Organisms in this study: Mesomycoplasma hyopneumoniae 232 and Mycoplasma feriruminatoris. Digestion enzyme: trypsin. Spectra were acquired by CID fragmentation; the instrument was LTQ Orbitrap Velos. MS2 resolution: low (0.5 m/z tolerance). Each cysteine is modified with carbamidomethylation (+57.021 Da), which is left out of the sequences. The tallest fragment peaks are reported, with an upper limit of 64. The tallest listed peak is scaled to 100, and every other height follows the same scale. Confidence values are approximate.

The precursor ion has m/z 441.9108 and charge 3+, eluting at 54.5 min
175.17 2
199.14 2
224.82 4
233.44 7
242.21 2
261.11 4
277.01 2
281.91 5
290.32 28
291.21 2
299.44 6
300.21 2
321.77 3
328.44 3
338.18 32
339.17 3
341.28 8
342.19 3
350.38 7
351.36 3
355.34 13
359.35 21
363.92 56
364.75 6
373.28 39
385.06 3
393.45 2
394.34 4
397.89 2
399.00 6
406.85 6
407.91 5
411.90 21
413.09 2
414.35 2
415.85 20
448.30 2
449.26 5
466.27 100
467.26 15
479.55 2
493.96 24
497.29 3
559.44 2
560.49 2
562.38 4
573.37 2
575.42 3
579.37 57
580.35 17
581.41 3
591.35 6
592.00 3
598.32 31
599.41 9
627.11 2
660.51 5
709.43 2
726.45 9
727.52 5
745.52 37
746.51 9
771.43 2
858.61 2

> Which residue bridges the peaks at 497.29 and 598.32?
Between the peaks lies a gap of 101.03, matching threonine (T), for which the residue mass is 101.05.

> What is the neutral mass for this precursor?
1322.711 Da, found by subtracting 1.00728 from the m/z and multiplying the difference by 3.

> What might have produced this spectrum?
AARPTTFLQYR
Confidence: 0.99

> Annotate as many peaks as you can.
175.17 is y1 | 290.32 is y4 2+ | 338.18 is y2 | 363.92 is y5 2+ | 373.28 is b7 2+ | 414.35 is y6 2+ | 448.30 is y3-H2O | 449.26 is y3-NH3 | 466.27 is y3 | 467.26 is y3 iso1 | 493.96 is b9 2+ | 497.29 is b5 | 562.38 is y4-NH3 | 575.42 is b10 2+ | 579.37 is y4 | 580.35 is y4 iso1 | 591.35 is y9 2+ | 598.32 is b6 | 599.41 is b6 iso1 | 726.45 is y5 | 745.52 is b7 | 746.51 is b7 iso1 | 858.61 is b8

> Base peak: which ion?
The signal at m/z 466.27 is annotated y3: the last 3 residues (QYR), charge 1+.